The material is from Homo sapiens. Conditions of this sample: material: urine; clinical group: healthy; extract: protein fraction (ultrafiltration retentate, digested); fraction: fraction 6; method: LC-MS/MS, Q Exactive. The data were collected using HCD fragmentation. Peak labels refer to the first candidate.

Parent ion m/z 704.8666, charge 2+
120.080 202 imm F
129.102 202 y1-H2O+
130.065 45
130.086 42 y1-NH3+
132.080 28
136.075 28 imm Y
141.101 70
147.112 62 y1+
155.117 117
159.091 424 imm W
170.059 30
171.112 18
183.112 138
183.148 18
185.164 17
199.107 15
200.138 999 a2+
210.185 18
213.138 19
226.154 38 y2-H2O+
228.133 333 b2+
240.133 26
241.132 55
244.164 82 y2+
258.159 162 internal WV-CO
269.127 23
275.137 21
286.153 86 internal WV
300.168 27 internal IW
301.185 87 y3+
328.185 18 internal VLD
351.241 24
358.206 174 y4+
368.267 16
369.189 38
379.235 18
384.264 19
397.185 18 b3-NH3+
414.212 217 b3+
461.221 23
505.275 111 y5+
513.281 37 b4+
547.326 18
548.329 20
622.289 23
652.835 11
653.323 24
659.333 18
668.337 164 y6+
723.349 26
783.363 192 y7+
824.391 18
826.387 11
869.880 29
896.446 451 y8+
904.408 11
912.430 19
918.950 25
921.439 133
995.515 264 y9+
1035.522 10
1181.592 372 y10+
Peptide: NIWVLDYFGGPK
Assignment confidence: confident, 99%
Modified residues: none
Formula: C69H97N15O17
From protein: Protein CREG1 (CREG1, O75629)
Neutral mass: 1407.719 Da